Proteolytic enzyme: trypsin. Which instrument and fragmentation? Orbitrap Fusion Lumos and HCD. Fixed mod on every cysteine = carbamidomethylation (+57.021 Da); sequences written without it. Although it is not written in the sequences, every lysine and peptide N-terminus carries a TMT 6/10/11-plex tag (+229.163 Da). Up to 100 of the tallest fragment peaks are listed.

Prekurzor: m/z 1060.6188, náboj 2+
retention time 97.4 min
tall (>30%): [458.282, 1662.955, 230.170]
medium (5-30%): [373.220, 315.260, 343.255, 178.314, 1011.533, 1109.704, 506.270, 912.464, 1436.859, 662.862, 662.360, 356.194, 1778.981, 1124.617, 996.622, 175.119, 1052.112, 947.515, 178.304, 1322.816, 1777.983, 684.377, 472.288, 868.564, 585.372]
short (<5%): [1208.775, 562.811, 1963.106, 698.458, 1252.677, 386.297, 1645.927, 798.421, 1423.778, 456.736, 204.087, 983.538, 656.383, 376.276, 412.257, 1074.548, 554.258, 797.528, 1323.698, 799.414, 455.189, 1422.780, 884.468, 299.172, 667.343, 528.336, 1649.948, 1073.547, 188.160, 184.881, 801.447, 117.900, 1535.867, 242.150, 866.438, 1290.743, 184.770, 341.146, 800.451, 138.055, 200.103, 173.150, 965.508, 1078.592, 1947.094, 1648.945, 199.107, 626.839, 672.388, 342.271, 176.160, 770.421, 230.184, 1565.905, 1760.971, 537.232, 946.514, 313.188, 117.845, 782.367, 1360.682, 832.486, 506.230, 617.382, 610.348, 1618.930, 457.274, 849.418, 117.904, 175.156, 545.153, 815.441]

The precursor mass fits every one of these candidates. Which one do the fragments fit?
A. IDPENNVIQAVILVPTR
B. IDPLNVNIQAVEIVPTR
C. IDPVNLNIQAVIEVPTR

Answer: A (IDPENNVIQAVILVPTR). How many b and y ions does each candidate match? 26 for A, 11 for B and 9 for C.

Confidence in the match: 99%
Annotation:
y1 175.119
y3 373.220
y4 472.288
y5 585.372
y6 698.458
y7 797.528
y8 868.564
y9 996.622
y10 1109.704
y11 1208.775
y12 1322.816
y13 1436.859
y14 1565.905
y15 1662.955
y16 1777.983
b1 343.255
b2 458.282
b4 684.377
b5 798.421
b6 912.464
b7 1011.533
b8 1124.617
b9 1252.677
b11 1422.780
b12 1535.867
b13 1648.945
y3-NH3 356.194
y15-NH3 1645.927
y16-NH3 1760.971
a1 315.260
a4 656.383
a5 770.421
a6 884.468
a7 983.538
precursor-NH3 2+ 1052.112
int PT 199.107
int QA 200.103
int IQ 242.150
int QAV 299.172
int IQA 313.188
int PEN 341.146
int VIQA 412.257
int PENN 455.189
int PENNV 554.258
int PENNVI 667.343
whole tag 230.170
b11 iso1 1423.778
b13 iso1 1649.948
y16 iso1 1778.981